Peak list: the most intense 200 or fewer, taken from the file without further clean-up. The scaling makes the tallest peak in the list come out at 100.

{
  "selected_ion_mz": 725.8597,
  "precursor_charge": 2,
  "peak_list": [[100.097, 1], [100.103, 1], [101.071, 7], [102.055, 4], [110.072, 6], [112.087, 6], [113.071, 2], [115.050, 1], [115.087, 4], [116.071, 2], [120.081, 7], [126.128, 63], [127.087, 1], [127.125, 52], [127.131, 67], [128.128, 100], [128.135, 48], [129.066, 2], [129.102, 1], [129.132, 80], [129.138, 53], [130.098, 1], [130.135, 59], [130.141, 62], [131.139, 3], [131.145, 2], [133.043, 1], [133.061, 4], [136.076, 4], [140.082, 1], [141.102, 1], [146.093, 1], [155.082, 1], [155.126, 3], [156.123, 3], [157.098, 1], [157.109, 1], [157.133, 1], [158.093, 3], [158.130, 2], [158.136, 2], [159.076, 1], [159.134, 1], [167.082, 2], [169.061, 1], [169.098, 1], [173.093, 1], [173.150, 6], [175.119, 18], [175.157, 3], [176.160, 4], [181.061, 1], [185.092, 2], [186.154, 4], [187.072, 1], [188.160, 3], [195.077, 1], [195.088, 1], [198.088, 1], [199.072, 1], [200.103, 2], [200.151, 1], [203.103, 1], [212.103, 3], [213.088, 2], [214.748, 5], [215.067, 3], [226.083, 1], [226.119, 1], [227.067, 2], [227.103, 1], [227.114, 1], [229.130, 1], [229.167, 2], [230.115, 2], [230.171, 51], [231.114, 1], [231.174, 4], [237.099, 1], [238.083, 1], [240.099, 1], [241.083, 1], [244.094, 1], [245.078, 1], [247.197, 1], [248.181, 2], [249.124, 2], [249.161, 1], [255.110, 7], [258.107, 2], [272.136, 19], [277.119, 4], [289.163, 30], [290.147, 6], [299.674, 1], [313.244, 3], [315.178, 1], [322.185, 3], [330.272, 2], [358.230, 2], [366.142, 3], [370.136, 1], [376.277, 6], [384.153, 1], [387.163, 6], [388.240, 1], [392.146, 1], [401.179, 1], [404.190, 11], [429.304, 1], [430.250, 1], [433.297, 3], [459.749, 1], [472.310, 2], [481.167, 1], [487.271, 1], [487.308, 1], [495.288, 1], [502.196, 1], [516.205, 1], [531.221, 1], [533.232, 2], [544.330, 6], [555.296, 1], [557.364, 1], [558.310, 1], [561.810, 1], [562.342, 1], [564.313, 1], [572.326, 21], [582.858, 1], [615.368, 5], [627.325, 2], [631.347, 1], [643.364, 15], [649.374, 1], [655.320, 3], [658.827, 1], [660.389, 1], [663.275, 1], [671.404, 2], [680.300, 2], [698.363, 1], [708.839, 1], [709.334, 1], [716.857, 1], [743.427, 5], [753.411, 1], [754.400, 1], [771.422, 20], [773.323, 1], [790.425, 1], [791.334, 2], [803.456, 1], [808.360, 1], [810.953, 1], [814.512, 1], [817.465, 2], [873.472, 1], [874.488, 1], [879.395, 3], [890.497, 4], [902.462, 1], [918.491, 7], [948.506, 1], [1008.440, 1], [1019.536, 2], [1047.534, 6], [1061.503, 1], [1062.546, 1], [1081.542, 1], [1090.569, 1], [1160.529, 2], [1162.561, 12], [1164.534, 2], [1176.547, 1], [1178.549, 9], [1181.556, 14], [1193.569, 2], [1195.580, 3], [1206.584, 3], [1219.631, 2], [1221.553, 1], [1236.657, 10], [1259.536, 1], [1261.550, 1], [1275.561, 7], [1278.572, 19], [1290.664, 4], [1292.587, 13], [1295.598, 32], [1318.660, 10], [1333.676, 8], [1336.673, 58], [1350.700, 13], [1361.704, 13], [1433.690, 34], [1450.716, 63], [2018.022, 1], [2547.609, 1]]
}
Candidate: [TMT6plex]-NK[Succinyl]AQFEDRN
ID confidence: 90%
Modified residues: a TMT 6/10/11-plex tag on the N-terminus and succinylation on K2 | Chemical formula: C58[13C]4H96N17[15N]O22 | Calculated monoisotopic mass: 1449.7051 Da | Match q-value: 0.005 | Source protein: Protein dpy-30 homolog (DPY30, Q9C005) | Residues: 91-99 | Organism: Homo sapiens | Precursor neutral mass: 1449.705 Da
Fragment annotation: 101.071 Imm-Q, 102.055 Imm-E, 112.087 Imm-R-NH3, 115.050 y1-H2O, 120.081 Imm-F, 126.128 tag reporter, 127.125 tag reporter, 127.131 tag reporter, 128.128 tag reporter, 128.135 tag reporter, 129.132 tag reporter, 129.138 tag reporter, 130.135 tag reporter, 130.141 tag reporter, 131.139 tag reporter, 131.145 tag reporter, 133.061 y1, 230.171 tag ion, 231.174 tag ion isotope, 272.136 y2-NH3, 289.163 y2, 387.163 y3-NH3, 392.146 int(FED), 401.179 int(EDR), 404.190 y3, 459.749 b5++, 516.205 y4-NH3, 533.232 y4, 544.330 a2, 555.296 b2-NH3, 572.326 b2, 615.368 a3, 643.364 b3, 663.275 y5-NH3, 680.300 y5, 716.857 prec-H2O++, 743.427 a4, 753.411 b4-H2O, 754.400 b4-NH3, 771.422 b4, 791.334 y6-NH3, 808.360 y6, 879.395 y7, 890.497 a5, 918.491 b5, 1019.536 a6, 1047.534 b6, 1162.561 b7, 1290.664 a8, 1318.660 b8, 1450.716 prec

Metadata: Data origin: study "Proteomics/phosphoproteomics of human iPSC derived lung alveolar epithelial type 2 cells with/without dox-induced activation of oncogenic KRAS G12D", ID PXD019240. organism=Homo sapiens. Sample conditions: strain: iPSC line with NKX2-1 GFP and SFTPC tdTomato reporters; material: iPSC-derived alveolar epithelial type 2 cells; genotype: doxycycline-inducible KRAS G12D in AAVS1; extract: whole proteome; tmt mix: doxycycline vs vehicle. The digestion used trypsin. Instrument for these spectra: Q Exactive HF-X. Fragments with a clear isotope pattern were recalculated as singly charged ions.